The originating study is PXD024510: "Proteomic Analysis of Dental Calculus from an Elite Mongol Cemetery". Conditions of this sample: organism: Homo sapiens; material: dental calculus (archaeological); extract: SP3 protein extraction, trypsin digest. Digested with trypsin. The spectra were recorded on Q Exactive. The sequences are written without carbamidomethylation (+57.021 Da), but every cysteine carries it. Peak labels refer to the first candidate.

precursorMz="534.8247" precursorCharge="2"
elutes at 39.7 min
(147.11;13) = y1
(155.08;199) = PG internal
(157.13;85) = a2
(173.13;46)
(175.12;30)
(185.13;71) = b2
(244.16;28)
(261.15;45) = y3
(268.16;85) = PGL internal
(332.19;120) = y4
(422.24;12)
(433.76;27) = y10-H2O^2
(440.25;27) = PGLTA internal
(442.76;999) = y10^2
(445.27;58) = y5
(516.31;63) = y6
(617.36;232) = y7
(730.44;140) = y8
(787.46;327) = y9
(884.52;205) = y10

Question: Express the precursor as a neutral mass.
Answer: 1067.635 Da, the result of (m/z minus 1.00728) times 2.

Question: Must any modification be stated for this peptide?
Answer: Negative.

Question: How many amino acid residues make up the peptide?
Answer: The peptide is 12 residues long.

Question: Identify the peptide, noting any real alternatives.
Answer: {"IAPGLTAIAGGK": "99%"}

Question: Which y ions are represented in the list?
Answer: y1, y3, y4, y5, y6, y7, y8, y9 and y10.

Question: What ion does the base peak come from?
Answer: Assignment for m/z 442.76: y10^2, i.e. the last 10 residues (PGLTAIAGGK), charge 2+.